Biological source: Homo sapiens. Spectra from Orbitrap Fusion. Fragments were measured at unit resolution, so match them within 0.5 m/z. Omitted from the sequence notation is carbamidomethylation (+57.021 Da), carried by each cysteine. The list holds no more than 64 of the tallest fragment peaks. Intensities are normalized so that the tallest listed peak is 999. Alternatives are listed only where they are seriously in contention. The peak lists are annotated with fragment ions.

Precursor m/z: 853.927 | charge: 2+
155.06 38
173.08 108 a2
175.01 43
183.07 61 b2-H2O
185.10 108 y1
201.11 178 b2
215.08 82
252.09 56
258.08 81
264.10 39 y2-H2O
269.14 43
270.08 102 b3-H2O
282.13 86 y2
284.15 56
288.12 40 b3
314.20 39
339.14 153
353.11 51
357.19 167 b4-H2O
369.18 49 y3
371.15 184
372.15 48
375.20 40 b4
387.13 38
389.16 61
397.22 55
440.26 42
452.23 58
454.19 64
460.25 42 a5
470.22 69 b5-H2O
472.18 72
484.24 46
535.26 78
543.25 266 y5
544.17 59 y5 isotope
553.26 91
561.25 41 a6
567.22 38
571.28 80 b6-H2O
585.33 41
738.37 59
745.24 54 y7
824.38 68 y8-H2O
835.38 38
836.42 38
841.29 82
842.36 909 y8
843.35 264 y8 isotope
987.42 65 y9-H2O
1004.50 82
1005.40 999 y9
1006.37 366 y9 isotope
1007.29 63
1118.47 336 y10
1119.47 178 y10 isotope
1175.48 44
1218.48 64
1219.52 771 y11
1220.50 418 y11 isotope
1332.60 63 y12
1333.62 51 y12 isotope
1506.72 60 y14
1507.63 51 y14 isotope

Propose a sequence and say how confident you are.
1) VTSSITIYPSDSSSPR(+10) | confident

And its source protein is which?
Leucine zipper protein 1 (LUZP1, Q86V48), residues 792 to 807.

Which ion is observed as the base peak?
The peak at m/z 1005.40 is y9: the last 9 residues (YPSDSSSPR), charge 1+.

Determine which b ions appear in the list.
b2, b3 and b4.